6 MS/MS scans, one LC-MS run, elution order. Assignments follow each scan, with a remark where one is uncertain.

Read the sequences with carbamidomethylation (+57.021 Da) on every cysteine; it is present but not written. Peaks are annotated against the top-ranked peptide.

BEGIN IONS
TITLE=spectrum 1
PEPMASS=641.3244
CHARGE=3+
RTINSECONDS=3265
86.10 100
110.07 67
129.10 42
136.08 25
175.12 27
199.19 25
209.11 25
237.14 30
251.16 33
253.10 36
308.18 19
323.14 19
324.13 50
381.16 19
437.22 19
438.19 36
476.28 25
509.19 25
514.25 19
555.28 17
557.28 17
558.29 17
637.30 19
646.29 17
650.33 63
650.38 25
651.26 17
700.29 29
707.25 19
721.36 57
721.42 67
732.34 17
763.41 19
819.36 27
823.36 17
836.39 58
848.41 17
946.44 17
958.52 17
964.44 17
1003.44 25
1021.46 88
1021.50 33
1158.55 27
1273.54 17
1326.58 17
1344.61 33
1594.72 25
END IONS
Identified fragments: y1 +R at 175.12; y4 +TTV at 476.28; y10 at 1021.50; y11 +H at 1158.55; y12^2 +D at 637.30; y13 +A at 1344.61; y16^2 +TLH at 848.41; b9 at 958.52; y13-H2O at 1326.58; y14-H2O^2 at 732.34; int(HAD) at 324.13; int(LHAD) at 437.22; immonium H at 110.07
Call: ILTLHADHGQN[Deamidated]ASSTTVR
P(correct): 0.45
Lower-ranked matches: ILTLHADHGQ[Deamidated]NASSTTVR (prob. 0.35); none of these (prob. 0.20)
Too few site-determining ions to place the modification firmly.

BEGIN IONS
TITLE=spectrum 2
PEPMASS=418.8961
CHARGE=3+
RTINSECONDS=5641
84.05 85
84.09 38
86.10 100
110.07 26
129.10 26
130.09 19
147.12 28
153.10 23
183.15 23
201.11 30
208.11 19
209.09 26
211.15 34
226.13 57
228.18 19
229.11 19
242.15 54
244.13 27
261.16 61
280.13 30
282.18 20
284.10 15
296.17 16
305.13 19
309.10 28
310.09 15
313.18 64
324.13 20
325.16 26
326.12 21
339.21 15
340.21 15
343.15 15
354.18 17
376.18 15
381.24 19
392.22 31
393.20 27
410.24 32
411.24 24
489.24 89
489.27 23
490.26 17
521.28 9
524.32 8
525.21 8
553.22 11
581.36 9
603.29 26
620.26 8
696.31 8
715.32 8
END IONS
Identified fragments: y2 +NK at 261.16; y4 +PM at 489.24; y5 +N at 603.29; b2 +IQ at 242.15; b3 +A at 313.18; b4 +P at 410.24; y1-H2O at 129.10; y2-NH3 at 244.13; int(APL) at 282.18
Call: IQAPLQNPMNK at M+1
P(correct): 0.98
Lower-ranked matches: -

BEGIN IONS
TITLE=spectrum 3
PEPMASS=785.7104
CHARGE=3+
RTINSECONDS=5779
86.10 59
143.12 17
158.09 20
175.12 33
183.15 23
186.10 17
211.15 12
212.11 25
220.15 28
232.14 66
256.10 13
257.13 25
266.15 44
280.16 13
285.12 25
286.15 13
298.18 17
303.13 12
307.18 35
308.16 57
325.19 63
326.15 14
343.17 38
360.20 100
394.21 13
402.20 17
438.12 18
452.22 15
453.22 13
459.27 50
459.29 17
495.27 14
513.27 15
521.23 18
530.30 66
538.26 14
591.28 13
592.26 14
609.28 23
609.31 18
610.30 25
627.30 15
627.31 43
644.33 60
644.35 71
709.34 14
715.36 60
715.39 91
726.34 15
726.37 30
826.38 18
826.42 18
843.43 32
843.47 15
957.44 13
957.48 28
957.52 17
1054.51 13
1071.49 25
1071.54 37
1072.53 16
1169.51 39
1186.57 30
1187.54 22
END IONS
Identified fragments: y1 +R at 175.12; y2 +G at 232.14; y3 +Q at 360.20; y4 +V at 459.27; y5 +A at 530.30; y6 +N at 644.35; y7 +A at 715.39; y8 +Q at 843.43; y9 +N at 957.48; y10 +N at 1071.54; y11 +D at 1186.57; y22^2 at 1072.53; b3 +NPI at 325.19; b7 at 627.31; b8 +V at 726.37; y1-NH3 at 158.09; y3-NH3 at 343.17; y5-NH3 at 513.27; y8-NH3 at 826.42; y10-NH3 at 1054.51; y11-NH3 at 1169.51; b3-H2O at 307.18; b3-NH3 at 308.16; b4-H2O at 394.21; b5-NH3 at 452.22; b6-H2O at 538.26; b7-H2O at 609.31; b8-NH3 at 709.34; int(PI-CO) at 183.15; int(PI) at 211.15; int(PIS) at 298.18; int(SGSA) at 303.13
Call: NPISGSAVN[Deamidated]SAGIDNNQANAVQGR
P(correct): 0.60
Lower-ranked matches: NPISGSAVNSAGIDNNQANAVQGR at M+1 (prob. 0.25); none of these (prob. 0.15)
Deamidation and a 13C precursor both add about 1 Da.

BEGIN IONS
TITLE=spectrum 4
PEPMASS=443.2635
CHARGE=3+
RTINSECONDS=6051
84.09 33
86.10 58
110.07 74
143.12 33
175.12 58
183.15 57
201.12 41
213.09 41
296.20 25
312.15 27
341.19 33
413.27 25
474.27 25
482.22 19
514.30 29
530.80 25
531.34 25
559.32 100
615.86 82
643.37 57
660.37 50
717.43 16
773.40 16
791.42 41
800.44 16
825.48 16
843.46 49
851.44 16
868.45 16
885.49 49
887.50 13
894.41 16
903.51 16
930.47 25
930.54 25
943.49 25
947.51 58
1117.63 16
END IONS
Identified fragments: y1 +R at 175.12; y4 +TVR at 531.34; y5 +E at 660.37; y8 +STV at 947.51; y8^2 at 474.27; y10 +GI at 1117.63; y10^2 at 559.32; y11^2 +L at 615.86; y3-NH3 at 413.27; y4-NH3 at 514.30; y7-NH3 at 843.46; a2 at 183.15; int(IS) at 201.12
Call: PLGISTVETVRR
P(correct): 0.99
Lower-ranked matches: -

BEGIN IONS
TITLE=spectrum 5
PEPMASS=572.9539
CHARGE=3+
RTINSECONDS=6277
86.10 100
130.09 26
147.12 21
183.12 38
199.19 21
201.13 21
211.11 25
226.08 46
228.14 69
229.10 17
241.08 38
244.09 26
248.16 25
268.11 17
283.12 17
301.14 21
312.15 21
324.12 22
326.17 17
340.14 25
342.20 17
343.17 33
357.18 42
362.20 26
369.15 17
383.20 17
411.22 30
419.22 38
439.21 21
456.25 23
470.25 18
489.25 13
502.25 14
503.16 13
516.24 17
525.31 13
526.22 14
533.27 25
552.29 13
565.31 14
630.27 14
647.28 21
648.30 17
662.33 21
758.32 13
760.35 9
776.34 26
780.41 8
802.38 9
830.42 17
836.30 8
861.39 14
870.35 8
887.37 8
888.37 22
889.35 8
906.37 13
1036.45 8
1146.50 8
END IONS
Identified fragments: y1 +K at 147.12; y2 +T at 248.16; y4 +GG at 362.20; y5 +G at 419.22; y6 +N at 533.27; y7 +N[Deamidated] at 648.30; y9 +EE at 906.37; y15^2 at 802.38; b2 +LN at 228.14; b3 +E at 357.18; b4 +V at 456.25; y6-NH3 at 516.24; y7-H2O at 630.27; y9-H2O at 888.37; y9-NH3 at 889.35; b2-NH3 at 211.11; b3-NH3 at 340.14; int(NGG) at 229.10
Call: LNEVILEEEN[Deamidated]NGGGTK
P(correct): 0.65
Lower-ranked matches: LNEVILEEENN[Deamidated]GGGTK (prob. 0.20); none of these (prob. 0.15)

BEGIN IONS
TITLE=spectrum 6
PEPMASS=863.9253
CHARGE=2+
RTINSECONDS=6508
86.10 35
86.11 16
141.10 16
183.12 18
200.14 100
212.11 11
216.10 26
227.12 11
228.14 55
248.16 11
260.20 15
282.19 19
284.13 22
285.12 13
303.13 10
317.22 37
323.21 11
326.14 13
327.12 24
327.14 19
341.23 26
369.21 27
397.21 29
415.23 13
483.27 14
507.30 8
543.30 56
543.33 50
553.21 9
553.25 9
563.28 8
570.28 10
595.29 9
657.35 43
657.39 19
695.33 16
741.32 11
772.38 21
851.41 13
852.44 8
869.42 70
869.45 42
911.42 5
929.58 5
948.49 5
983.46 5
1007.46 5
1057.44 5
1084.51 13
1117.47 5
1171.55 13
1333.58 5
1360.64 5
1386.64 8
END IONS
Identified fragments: y2 +LK at 260.20; y3 +G at 317.22; y5 +PE at 543.30; y6 +N at 657.35; y7 +N[Deamidated] at 772.38; y8 +P at 869.42; y9 +N at 983.46; y10 +T at 1084.51; y11 +S at 1171.55; y13 +SQ at 1386.64; b2 +NL at 228.14; y8-H2O at 851.41; b3-H2O at 323.21; int(SQS) at 303.13
Call: NLISQSTNPN[Deamidated]NPEGLK
P(correct): 0.90
Lower-ranked matches: NLISQSTNPNN[Deamidated]PEGLK (prob. 0.10)
Too few site-determining ions to place the modification firmly.

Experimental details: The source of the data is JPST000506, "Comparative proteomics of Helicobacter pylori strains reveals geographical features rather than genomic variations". The peptides come from proteins digested with trypsin.